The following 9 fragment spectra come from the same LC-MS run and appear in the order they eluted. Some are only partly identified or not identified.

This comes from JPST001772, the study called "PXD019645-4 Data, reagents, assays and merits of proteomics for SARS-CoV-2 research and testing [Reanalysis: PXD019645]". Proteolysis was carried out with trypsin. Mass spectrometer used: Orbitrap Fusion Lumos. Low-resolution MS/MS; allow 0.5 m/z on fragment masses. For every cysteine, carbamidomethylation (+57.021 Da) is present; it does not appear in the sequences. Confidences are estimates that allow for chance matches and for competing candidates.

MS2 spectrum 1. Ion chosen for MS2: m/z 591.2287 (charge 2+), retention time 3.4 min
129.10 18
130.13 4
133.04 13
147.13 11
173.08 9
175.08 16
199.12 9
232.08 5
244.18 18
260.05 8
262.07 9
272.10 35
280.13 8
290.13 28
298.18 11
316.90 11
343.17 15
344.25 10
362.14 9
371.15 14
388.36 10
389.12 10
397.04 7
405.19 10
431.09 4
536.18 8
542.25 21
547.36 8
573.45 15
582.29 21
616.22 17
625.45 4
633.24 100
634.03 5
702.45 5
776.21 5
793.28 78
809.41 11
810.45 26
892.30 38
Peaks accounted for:
y1 175.08
y4 536.18
y5 633.24
y6 793.28
y6²⁺ 397.04
y7 892.30
b2 290.13
b3 389.12
y2-H2O 244.18
y3-NH3 405.19
y5-NH3 616.22
y6-NH3 776.21
b2-H2O 272.10
b3-H2O 371.15
a2 or y2 262.07
parent-H2O²⁺ 582.29
Peptide: ECVCPNCSR - 0.99
Mods: only the fixed ones | Monoisotopic mass: 1180.4423 Da | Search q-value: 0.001 | Precursor neutral mass: 1180.443 Da

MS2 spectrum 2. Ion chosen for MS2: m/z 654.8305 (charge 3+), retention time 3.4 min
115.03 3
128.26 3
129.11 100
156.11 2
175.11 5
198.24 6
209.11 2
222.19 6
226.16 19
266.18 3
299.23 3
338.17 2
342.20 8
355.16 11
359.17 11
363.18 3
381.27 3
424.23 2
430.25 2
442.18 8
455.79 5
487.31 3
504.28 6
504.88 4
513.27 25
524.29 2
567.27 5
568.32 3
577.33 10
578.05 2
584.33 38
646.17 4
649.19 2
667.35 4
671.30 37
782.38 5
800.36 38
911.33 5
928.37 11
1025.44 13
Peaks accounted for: nothing assigned
Peptide: not identified
Precursor neutral mass: 1961.470 Da

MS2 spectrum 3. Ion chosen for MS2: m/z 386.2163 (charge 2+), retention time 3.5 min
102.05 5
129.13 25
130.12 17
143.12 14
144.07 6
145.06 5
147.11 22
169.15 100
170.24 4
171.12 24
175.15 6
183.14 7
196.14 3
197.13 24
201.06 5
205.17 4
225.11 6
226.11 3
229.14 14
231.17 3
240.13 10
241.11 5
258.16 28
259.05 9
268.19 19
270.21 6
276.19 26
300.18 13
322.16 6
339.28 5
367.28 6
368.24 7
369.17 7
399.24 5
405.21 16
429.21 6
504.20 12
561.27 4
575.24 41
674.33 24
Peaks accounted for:
y1 147.11
y2 276.19
y3 405.21
y4 504.20
y5 575.24
y6 674.33
b2 197.13
b3 268.19
b4 367.28
y1-H2O 129.13
y2-H2O 258.16
a2 169.15
a3 240.13
a4 339.28
Peptide: PVAVEEK - 0.90
Mods: none | Monoisotopic mass: 770.4174 Da | Precursor neutral mass: 770.418 Da

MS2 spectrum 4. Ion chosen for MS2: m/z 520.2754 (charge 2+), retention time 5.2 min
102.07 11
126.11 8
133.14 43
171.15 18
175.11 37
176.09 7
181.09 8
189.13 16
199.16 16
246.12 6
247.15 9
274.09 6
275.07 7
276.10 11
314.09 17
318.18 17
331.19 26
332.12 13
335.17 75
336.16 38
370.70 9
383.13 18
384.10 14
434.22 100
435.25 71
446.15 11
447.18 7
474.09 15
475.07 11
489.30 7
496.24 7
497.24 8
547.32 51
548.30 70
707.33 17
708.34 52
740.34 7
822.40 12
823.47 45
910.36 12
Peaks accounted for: nothing assigned
Peptide: no peptide assigned
Precursor neutral mass: 1038.536 Da

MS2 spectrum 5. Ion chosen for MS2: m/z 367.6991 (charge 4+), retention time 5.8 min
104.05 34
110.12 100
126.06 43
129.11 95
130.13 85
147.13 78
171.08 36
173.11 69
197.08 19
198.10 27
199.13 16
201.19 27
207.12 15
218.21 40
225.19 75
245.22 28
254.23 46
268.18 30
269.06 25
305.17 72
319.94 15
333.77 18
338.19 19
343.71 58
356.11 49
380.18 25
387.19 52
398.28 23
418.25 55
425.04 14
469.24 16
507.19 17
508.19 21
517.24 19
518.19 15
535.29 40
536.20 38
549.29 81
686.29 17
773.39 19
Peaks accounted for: nothing assigned
Peptide: unassigned
Precursor neutral mass: 1466.767 Da

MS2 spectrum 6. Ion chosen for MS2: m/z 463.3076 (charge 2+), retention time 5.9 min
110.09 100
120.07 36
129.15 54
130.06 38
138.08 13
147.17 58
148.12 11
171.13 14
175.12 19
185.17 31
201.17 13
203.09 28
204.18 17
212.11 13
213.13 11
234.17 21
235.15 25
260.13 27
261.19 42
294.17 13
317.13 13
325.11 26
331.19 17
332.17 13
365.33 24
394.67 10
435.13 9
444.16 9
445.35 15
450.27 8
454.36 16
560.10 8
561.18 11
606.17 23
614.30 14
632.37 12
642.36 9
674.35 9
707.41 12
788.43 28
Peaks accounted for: nothing assigned
Peptide: no peptide assigned
Precursor neutral mass: 924.601 Da

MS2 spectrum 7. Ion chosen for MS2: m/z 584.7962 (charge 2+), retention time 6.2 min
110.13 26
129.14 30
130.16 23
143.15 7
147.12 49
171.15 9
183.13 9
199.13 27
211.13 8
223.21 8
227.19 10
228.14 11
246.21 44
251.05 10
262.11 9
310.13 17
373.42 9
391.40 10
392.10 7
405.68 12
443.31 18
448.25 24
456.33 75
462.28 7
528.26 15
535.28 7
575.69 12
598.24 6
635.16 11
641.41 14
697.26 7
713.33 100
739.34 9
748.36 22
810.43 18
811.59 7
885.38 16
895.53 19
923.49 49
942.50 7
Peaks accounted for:
y1 147.12
y2 262.11
y5 635.16
y6 748.36
y7 885.38
y7²⁺ 443.31
y9²⁺ 535.28
b2 171.15
y1-H2O 129.14
a2 143.15
parent-H2O²⁺ 575.69
immonium H 110.13
Peptide: VALHLDEEDK - 0.99
Mods: none | Monoisotopic mass: 1167.5772 Da | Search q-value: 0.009 | Precursor neutral mass: 1167.578 Da

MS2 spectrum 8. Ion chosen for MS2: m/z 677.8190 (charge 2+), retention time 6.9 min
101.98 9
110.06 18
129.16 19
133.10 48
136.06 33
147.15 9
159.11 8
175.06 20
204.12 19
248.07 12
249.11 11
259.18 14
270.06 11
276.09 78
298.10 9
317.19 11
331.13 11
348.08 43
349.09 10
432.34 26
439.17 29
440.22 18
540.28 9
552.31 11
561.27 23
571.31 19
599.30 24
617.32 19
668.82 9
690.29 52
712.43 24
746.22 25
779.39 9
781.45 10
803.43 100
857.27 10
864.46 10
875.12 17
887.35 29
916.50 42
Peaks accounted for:
y1 175.06
y3 432.34
y4 561.27
y5 690.29
y6 803.43
y7 916.50
y8²⁺ 540.28
b2 276.09
b3 439.17
b4 552.31
a2 248.07
parent-H2O²⁺ 668.82
immonium Y 136.06
Peptide: DCYLLEEKER - 0.99
Mods: only the fixed ones | Monoisotopic mass: 1353.6235 Da | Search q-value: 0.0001 | Precursor neutral mass: 1353.623 Da

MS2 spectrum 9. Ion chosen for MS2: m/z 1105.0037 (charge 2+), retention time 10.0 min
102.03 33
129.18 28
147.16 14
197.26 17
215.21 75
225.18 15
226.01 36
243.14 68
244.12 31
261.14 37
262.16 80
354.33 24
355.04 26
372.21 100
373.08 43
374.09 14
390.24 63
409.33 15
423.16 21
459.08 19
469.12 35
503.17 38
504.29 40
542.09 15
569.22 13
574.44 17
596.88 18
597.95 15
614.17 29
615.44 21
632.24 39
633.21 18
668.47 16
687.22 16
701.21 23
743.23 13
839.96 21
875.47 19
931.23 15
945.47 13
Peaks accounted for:
y1 147.16
y2 262.16
y3 390.24
b2 243.14
b3 372.21
b4 503.17
b5 632.24
b7 875.47
y1-H2O 129.18
b2-H2O 225.18
b5-H2O 614.17
a1 102.03
a2 215.21
b5 iso1 633.21
Peptide: ELEMENELEMSNQEIKDK - 0.90
Mods: none | Monoisotopic mass: 2207.9926 Da | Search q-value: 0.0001 | Precursor neutral mass: 2207.993 Da